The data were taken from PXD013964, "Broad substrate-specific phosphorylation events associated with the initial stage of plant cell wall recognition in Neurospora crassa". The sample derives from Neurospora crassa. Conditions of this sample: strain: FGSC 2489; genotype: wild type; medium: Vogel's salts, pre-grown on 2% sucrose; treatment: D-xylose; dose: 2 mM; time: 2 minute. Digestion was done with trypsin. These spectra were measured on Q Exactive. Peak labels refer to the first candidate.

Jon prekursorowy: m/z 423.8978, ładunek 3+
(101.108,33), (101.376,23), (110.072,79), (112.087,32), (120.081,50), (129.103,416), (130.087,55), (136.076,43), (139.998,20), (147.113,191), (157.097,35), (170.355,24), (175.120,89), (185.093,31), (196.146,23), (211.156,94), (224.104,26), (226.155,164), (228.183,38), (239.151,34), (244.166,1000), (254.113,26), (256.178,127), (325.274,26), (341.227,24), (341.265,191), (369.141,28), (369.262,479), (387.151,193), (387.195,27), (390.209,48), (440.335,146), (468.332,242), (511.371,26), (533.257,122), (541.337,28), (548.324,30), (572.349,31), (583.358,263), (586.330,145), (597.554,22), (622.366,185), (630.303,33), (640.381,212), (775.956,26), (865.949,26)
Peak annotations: 101.108 [imm. K]; 112.087 [imm. R-NH3]; 120.081 [b2-NH3++]; 129.103 [y1-H2O]; 130.087 [y1-NH3]; 147.113 [y1]; 157.097 [int. PS-CO]; 185.093 [int. PS]; 226.155 [b4-NH3++]; 228.183 [a2]; 239.151 [b2-NH3]; 244.166 [y2]; 256.178 [b2]; 341.265 [a3]; 369.262 [b3]; 387.151 [int. PSSD]; 440.335 [a4]; 468.332 [b4]; 533.257 [y5]; 583.358 [b5]; 622.366 [b6-H2O]; 640.381 [b6]
Peptide call: RVLVDGPSSDPK
Estimated confidence: near certain
PTMs: none
Formula: C54H92N16O19
Error: -0.7 ppm
Intensity explained: 81%
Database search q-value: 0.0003
Organism: Neurospora crassa
Neutral mass: 1268.672 Da
Order not fixed by the main ion series: R1-V2, S8-D10